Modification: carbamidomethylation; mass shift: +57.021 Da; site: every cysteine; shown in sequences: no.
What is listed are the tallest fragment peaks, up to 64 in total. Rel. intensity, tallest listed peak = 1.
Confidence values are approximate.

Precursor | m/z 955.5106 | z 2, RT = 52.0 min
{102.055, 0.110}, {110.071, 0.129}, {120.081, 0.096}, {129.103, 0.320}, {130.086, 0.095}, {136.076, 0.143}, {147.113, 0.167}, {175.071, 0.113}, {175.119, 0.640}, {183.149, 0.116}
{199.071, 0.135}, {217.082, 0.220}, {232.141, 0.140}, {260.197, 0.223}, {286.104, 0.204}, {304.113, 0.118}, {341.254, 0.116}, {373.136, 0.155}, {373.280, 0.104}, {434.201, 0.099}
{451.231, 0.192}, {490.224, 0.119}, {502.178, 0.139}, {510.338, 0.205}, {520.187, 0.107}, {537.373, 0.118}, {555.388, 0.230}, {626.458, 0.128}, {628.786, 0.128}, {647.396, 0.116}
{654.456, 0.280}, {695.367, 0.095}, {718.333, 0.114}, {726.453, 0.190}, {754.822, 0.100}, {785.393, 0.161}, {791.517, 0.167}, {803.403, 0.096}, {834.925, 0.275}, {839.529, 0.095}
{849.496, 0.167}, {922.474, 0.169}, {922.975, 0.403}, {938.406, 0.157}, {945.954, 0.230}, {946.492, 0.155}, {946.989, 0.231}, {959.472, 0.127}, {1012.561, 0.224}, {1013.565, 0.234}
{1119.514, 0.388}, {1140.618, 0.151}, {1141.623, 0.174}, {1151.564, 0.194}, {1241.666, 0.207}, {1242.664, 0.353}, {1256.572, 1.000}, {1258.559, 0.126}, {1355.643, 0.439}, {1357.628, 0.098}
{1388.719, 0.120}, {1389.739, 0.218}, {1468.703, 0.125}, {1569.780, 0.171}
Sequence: KLVTLVHCQLVEEEGR
Posterior probability: 0.99
Molecular formula: C82H140N24O26S | Intensity explained: 42% | Source protein: Roquin-1 (RC3H1, Q5TC82) | Species: Homo sapiens | Neutral mass: 1909.007 Da
Fragment matches: 102.055: Imm-E, 110.071: Imm-H, 175.119: y1, 232.141: y2, 341.254: b3, 490.224: y4, 537.373: b5-H2O, 555.388: b5, 626.458: a6, 628.786: y10^2, 654.456: b6, 718.333: y6, 785.393: y13^2, 791.517: b7, 834.925: y14^2, 946.989: precursor-NH3^2, 959.472: y8, 1119.514: y9, 1256.572: y10, 1355.643: y11, 1569.780: y13

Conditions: The sample was prepared from Homo sapiens. Conditions of this sample: material: bladder tissue; method: LC-MS/MS, Q Exactive HF. Digestion enzyme: trypsin. Fragmented using HCD.